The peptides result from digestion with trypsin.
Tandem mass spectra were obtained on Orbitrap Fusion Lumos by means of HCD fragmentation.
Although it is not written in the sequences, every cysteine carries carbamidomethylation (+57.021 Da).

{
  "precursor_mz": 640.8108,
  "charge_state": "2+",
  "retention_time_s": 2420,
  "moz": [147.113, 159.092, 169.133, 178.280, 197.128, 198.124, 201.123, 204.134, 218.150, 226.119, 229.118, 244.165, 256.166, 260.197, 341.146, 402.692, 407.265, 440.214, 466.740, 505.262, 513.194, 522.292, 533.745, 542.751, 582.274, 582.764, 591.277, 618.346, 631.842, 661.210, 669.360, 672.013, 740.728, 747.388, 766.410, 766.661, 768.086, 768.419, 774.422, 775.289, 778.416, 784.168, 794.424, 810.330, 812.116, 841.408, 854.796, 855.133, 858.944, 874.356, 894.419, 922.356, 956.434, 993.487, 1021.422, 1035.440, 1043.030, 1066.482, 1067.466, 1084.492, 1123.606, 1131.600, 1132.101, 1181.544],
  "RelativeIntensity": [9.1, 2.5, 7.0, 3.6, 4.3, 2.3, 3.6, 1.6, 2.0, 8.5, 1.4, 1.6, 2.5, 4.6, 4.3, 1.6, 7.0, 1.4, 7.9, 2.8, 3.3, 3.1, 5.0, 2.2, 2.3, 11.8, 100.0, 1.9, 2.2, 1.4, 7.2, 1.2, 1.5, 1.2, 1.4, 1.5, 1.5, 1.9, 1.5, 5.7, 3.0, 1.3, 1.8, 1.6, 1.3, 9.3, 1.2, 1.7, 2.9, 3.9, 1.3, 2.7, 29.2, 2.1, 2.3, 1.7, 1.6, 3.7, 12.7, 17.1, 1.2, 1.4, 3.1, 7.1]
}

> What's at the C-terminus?
K, lysine.

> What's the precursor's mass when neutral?
The calculation (m/z − 1.00728) × 2 returns 1279.607 Da.

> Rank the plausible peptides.
VPQDGDFDFLK
Match probability: 0.99
Next best: none

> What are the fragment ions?
ion	m/z
y1	147.113
a2	169.133
b2	197.128
PQ-CO internal	198.124
PQ internal	226.119
y2	260.197
PQD internal	341.146
y3	407.265
b4	440.214
y4-NH3	505.262
PQDGD internal	513.194
y4	522.292
y9-H2O++	533.745
y9++	542.751
y10-H2O++	582.274
y10-NH3++	582.764
y10++	591.277
y5	669.360
y7	841.408
b8	874.356
y8	956.434
b9	1021.422
y9-H2O	1066.482
y9-NH3	1067.466
y9	1084.492
y10	1181.544

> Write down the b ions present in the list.
b2, b4, b8 and b9.

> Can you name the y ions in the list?
y1, y2, y3, y4, y5, y7, y8, y9 and y10.

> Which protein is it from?
Serine/threonine-protein kinase 3 (STK3, Q13188, Homo sapiens), residues 431 to 441; it is shared, with other genes numbering 1.